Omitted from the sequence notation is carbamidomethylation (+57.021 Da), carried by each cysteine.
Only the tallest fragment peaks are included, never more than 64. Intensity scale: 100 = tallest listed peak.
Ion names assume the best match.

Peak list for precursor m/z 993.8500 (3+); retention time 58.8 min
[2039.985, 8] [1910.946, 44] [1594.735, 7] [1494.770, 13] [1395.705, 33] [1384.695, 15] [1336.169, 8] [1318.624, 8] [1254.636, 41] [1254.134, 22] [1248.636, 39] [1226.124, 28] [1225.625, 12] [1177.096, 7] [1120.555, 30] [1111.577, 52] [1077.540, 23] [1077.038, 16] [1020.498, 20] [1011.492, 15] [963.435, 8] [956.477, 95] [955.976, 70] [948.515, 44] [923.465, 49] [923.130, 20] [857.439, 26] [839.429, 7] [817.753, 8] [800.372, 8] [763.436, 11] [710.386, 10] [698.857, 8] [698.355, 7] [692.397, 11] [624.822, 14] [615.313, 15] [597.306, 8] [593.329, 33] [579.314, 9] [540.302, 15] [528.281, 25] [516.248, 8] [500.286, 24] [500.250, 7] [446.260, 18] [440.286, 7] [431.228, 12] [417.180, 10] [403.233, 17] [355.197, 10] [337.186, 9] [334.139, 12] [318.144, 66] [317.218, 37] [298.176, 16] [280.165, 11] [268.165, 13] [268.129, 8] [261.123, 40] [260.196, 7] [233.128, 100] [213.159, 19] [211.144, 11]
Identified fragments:
260.20	y2
317.22	y3
446.26	y4
593.33	y5
692.40	y6
763.44	y7
948.52	y9
1111.58	y10
1248.64	y11
624.82	y11++
1395.71	y12
698.36	y12++
1494.77	y13
1910.95	y17
955.98	y17++
2039.99	y18
1020.50	y18++
1077.04	y19++
1120.56	y20++
1177.10	y21++
1225.63	y22++
1254.13	y23++
923.13	y25+++
213.16	b2
1011.49	y18-H2O++
211.14	int. PL
233.13	int. PY-CO
261.12	int. PY
268.17	int. GPL
280.17	int. PLS-H2O
298.18	int. PLS
318.14	int. PYG
334.14	int. FEG
355.20	int. GPLS
417.18	int. PSTM
431.23	int. YGPL
516.25	int. PSTMV
528.28	int. PYGPL
540.30	int. PLSLE
615.31	int. PYGPLS
698.86	y12++ 13C
923.47	y25+++ 13C
956.48	y17++ 13C
1077.54	y19++ 13C
1226.12	y22++ 13C
1254.64	y23++ 13C
Leading candidate: IVPYGPLSLEPSTMVFHYGQAVFEGLK
ID confidence: very high
Mods: none; Molecular formula: C141H211N31O38S; Intensity explained: 86%; Bonds covered: 19 of 26; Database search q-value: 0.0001; Taxon: Acetivibrio thermocellus; Measured neutral mass: 2978.528 Da

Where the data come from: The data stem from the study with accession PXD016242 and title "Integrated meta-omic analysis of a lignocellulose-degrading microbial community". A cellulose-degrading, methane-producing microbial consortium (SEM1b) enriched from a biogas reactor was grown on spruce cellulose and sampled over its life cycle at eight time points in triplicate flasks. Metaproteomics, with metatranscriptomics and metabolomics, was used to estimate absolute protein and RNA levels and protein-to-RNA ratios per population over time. Experimental condition: organism: SEM1b microbial consortium (Ruminiclostridium thermocellum, Coprothermobacter proteolyticus, Methanothermobacter thermautotrophicus and others); material: cells from culture; medium: spruce cellulose medium; time: 13 h. Cleavage enzyme: trypsin. Acquisition details: instrument Q Exactive, fragmentation HCD.